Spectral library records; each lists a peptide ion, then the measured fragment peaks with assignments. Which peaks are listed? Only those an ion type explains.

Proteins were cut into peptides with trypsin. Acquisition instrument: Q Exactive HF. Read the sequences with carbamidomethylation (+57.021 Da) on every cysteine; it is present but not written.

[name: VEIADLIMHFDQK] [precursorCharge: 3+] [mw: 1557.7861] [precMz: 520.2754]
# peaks
110.072;17 [H immonium]
129.103;20 [y_1-18]
130.087;10 [y_1-17]
147.113;13 [y_1]
157.134;17 [internal IA-28]
185.129;11 [internal IA]
187.072;8 [internal AD]
201.124;100 [a_2]
215.139;31 [internal EI-28]
229.119;66 [b_2]
243.134;7 [internal EI]
257.162;16 [y_2-18]
258.144;26 [y_2-17]
269.107;10 [internal MH]
275.172;16 [y_2]
285.135;6 [internal HF]
300.156;44 [internal IAD]
342.202;6 [b_3]
385.245;7 [a_4]
390.199;8 [y_3]
400.162;11 [internal HFD]
413.240;9 [b_4]
531.202;7 [internal MHFD]
537.268;12 [y_4]
674.326;13 [y_5]
805.367;10 [y_6]
Est. probability: 0.99

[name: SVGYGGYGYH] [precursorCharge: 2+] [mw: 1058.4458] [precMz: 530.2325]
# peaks
110.072;11 [H immonium]
136.076;18 [Y immonium]
156.077;39 [y_1]
159.113;100 [a_2]
187.108;23 [b_2]
193.098;13 [internal GY-28]
221.093;4 [internal GY]
244.130;8 [b_3]
278.114;2 [internal GYG]
319.141;7 [y_2]
335.135;3 [internal GYGG]
376.162;8 [y_3]
539.227;3 [y_4]
596.246;2 [y_5]
653.269;11 [y_6]
816.336;2 [y_7]
873.355;11 [y_8]
Est. probability: 0.99